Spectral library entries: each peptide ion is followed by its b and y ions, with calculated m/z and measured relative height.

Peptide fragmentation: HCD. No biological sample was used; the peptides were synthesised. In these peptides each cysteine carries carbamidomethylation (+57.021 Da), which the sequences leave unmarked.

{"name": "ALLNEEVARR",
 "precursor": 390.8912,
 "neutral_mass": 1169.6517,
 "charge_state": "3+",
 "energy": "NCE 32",
 "mz": [175.119, 185.128, 251.166, 315.688, 380.209, 402.257, 437.230, 493.773, 498.777, 501.326, 550.315, 630.368, 759.411, 873.454],
 "h": [25, 13, 6, 10, 8, 2, 45, 100, 1, 3, 11, 2, 2, 2],
 "label": ["y1", "b2", "y4²⁺", "y5²⁺", "y6²⁺", "y3", "y7²⁺", "y8²⁺", "b9²⁺", "y4", "y9²⁺", "y5", "y6", "y7"]}

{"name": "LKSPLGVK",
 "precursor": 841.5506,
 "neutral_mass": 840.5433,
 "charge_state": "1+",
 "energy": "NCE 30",
 "mz": [242.186, 303.203, 329.218, 426.271, 513.340, 539.355, 596.377, 600.372, 695.445, 728.466],
 "h": [2, 7, 3, 6, 100, 7, 7, 72, 67, 6],
 "label": ["b2", "y3", "b3", "b4", "y5", "b5", "b6", "y6", "b7", "y7"]}

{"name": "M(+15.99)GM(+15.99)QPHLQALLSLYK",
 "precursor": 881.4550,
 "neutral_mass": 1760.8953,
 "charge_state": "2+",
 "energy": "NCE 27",
 "mz": [147.113, 205.064, 310.176, 352.100, 423.260, 480.158, 510.292, 513.728, 570.270, 577.211, 593.353, 623.376, 626.812, 641.880, 670.328, 705.909, 714.270, 726.871, 736.460, 779.427, 807.497, 807.937, 808.402, 827.354, 935.556, 955.412, 1026.450, 1048.640, 1139.534, 1185.699, 1252.618, 1282.752, 1339.650, 1410.810, 1452.734, 1615.797],
 "h": [21, 9, 73, 27, 20, 36, 51, 14, 31, 3, 3, 24, 21, 26, 32, 5, 13, 8, 13, 18, 19, 13, 14, 11, 28, 11, 11, 21, 16, 15, 18, 100, 9, 11, 13, 7],
 "label": ["y1", "b2", "y2", "b3", "y3", "b4", "y4", "b9²⁺", "b10²⁺", "b5", "y10²⁺", "y5", "b11²⁺", "y11²⁺", "b12²⁺", "y12²⁺", "b6", "b13²⁺", "y6", "y13²⁺", "y7", "y14²⁺", "b14²⁺", "b7", "y8", "b8", "b9", "y9", "b10", "y10", "b11", "y11", "b12", "y12", "b13", "b14"]}

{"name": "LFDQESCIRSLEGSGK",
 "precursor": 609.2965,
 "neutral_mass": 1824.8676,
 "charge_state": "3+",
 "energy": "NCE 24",
 "mz": [147.113, 204.134, 261.160, 291.166, 348.188, 376.187, 417.227, 473.769, 477.230, 504.245, 553.785, 575.271, 597.301, 633.288, 661.822, 677.346, 720.320, 725.851, 783.365, 833.448, 856.899, 1193.594],
 "h": [1, 1, 13, 1, 1, 4, 1, 1, 1, 1, 2, 1, 11, 1, 12, 1, 1, 15, 100, 1, 24, 1],
 "label": ["y1", "y2", "b2", "y3", "y4", "b3", "y8²⁺", "y9²⁺", "y5", "b4", "y10²⁺", "b9²⁺", "y11²⁺", "b5", "y12²⁺", "y7", "b6", "y13²⁺", "y14²⁺", "y8", "y15²⁺", "y11"]}

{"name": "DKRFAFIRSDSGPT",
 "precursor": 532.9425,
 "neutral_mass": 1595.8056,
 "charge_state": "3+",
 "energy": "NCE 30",
 "mz": [120.066, 217.118, 274.140, 309.672, 361.172, 383.206, 400.230, 439.748, 517.798, 547.299, 561.314, 618.336, 618.828, 662.344, 677.349, 690.855, 719.332, 739.381, 765.404, 832.416, 979.484],
 "h": [1, 11, 1, 1, 1, 1, 1, 1, 1, 1, 1, 1, 6, 5, 6, 100, 1, 1, 1, 1, 1],
 "label": ["y1", "y2", "y3", "b5²⁺", "y4", "b6²⁺", "b3", "b7²⁺", "b8²⁺", "b4", "b9²⁺", "b5", "b10²⁺", "b11²⁺", "y12²⁺", "b12²⁺", "y7", "b13²⁺", "b6", "y8", "y9"]}

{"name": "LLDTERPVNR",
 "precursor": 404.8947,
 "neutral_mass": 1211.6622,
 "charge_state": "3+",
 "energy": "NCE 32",
 "mz": [175.119, 227.175, 243.145, 289.162, 321.196, 342.202, 385.717, 388.230, 436.241, 485.283, 493.754, 550.296, 728.394, 770.427],
 "h": [15, 4, 1, 2, 10, 1, 3, 1, 57, 21, 100, 67, 1, 1],
 "label": ["y1", "b2", "y4²⁺", "y2", "y5²⁺", "b3", "y6²⁺", "y3", "y7²⁺", "y4", "y8²⁺", "y9²⁺", "b6", "y6"]}